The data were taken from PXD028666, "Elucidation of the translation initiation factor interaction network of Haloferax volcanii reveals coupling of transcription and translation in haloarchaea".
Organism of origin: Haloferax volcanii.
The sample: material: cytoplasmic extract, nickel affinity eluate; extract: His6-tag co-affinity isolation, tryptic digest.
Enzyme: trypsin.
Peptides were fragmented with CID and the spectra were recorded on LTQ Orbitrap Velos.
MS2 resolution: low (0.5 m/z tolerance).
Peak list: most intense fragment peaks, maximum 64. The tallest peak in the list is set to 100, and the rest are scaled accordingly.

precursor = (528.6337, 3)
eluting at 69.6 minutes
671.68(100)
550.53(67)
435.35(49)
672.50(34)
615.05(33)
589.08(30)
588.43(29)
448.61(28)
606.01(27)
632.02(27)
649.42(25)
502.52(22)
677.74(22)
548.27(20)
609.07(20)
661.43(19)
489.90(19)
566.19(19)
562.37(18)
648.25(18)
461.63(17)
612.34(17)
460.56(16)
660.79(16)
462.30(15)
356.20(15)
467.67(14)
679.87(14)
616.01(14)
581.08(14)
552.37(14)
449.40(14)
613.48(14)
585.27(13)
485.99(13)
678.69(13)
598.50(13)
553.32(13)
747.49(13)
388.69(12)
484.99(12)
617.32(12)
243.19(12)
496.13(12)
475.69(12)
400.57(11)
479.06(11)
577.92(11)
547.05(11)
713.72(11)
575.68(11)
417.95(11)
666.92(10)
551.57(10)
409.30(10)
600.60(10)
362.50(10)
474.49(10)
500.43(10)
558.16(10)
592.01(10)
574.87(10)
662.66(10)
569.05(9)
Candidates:
  NQIEPGKGVLIPYR	0.99
Mods: none
Calculated monoisotopic mass: 1582.8831 Da
Intensity explained: 29%
Cleavages seen: 7 of 13
Stretches of unproven order: N1-Q2, P5-K7, G8-V9, P12-R14
Peak annotations: 435.35 y3, 548.27 y4, 661.43 y5, 409.30 y7^2, 550.53 y10^2, 615.05 y11^2, 671.68 y12^2, 243.19 b2, 356.20 b3, 462.30 b9^2